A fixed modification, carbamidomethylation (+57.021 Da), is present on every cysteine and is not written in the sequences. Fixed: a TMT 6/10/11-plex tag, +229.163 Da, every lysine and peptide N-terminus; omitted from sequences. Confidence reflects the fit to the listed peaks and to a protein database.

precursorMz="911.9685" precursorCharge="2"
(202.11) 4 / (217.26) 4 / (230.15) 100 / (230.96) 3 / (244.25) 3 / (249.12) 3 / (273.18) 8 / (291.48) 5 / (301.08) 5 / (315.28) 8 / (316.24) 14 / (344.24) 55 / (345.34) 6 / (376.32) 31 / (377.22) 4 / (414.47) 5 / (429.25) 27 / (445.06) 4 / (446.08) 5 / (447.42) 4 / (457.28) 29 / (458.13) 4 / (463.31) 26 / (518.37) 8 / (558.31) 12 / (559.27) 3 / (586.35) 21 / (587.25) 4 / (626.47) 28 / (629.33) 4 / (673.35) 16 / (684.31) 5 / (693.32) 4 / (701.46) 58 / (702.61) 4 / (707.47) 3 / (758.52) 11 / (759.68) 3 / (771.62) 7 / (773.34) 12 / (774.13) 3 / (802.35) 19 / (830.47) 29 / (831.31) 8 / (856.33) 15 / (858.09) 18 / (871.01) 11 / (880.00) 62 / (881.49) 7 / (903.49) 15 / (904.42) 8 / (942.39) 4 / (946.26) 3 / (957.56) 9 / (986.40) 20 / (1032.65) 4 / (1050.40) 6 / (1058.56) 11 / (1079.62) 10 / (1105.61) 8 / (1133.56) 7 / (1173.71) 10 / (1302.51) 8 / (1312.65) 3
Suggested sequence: NIEDTTM[Oxidation]FYSK (0.99)
PTMs: oxidation on M7; Elemental formula: C75[13C]8H129N15[15N]2O26S; Monoisotopic mass: 1821.9224 Da; Explained intensity: 45%; Bond coverage: 9 of 10; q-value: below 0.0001; Protein's organism: Mus musculus; Neutral mass: 1821.922 Da
Assigned peaks: a1 at 316.24, b1 at 344.24, y1 at 376.32, y1 isotope at 377.22, a2 at 429.25, b2 at 457.28, b2 isotope at 458.13, y2 at 463.31, a3 at 558.31, b3 at 586.35, b3 isotope at 587.25, y3 at 626.47, a4 at 673.35, b4-17 at 684.31, b4 at 701.46, b4 isotope at 702.61, y4 at 773.34, b5 at 802.35, b7-18 at 1032.65, b7 at 1050.40, y7-17 at 1105.61

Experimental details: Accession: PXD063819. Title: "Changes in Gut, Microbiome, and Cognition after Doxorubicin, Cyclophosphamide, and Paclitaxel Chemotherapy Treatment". This sample is of Mus musculus origin. Mice were treated with chemotherapy (doxorubicin, cyclophosphamide and paclitaxel) to relate intestinal inflammation, gut microbiome changes and cognitive changes. Proteins were quantified in one TMT multiplex combining treated and control samples, split into basic-pH super-fractions. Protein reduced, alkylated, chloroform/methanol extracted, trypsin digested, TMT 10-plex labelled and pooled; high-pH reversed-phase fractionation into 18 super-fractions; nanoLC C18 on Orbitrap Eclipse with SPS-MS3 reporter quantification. Cleavage enzyme: trypsin. Recorded on Orbitrap Eclipse. Fragments were measured at unit resolution, so match them within 0.5 m/z.